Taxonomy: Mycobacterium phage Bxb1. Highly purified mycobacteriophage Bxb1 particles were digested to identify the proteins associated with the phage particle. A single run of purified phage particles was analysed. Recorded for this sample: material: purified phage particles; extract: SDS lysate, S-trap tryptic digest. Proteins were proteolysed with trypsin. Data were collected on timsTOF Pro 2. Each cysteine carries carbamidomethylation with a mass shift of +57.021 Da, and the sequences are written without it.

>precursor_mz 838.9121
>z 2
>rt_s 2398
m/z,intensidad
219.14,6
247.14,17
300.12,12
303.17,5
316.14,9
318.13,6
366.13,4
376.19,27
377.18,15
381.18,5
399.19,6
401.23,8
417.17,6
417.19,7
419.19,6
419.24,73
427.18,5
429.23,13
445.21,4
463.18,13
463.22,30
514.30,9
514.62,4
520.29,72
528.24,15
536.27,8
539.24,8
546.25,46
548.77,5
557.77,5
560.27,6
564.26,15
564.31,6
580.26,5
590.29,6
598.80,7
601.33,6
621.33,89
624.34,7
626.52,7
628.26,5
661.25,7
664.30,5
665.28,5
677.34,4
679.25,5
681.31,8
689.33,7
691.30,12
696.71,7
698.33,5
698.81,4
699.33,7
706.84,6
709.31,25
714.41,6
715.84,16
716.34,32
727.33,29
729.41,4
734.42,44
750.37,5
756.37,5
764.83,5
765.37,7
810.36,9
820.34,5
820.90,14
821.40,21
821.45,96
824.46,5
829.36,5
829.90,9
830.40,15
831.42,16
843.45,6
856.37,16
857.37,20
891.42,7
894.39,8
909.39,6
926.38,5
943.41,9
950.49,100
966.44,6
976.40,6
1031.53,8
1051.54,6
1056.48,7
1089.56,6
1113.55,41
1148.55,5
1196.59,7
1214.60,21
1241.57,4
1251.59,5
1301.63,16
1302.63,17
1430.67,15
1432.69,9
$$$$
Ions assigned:
ion	m/z
y(3)	419.24
y(4)	520.29
y(5)	621.33
y(6)	734.42
y(7)	821.45
y(8)	950.49
y(9)	1113.55
y(10)	1214.60
y(11)	1301.63
y(12)	1430.67
y(12)^2	715.84
y(13)^2	765.37
b(2)	247.14
b(3)	376.19
b(4)	463.22
b(5)	564.26
b(6)	727.33
b(7)	856.37
b(8)	943.41
b(9)	1056.48
y(9)-NH3^2	548.77
y(10)-H2O	1196.59
y(10)-H2O^2	598.80
y(12)-H2O^2	706.84
y(13)-H2O^2	756.37
b(4)-H2O	445.21
b(5)-H2O	546.25
b(6)-H2O	709.31
a(2)	219.14
a(5)	536.27
a(6)	699.33
precursor-H2O^2	829.90
precursor-NH3^2	830.40
internal-EST-H2O	300.12
internal-EST	318.13
Interpretation: FVESTYESLTTPFR
Confidence in the match: confident
Modifications: none
Molecular formula: C77H113N17O25
Bond coverage: 11 of 13
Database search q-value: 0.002
From protein: Major capsid protein (14, Q9B0A7)
Precursor neutral mass: 1675.810 Da
Order not fixed by the main ion series: P12-R14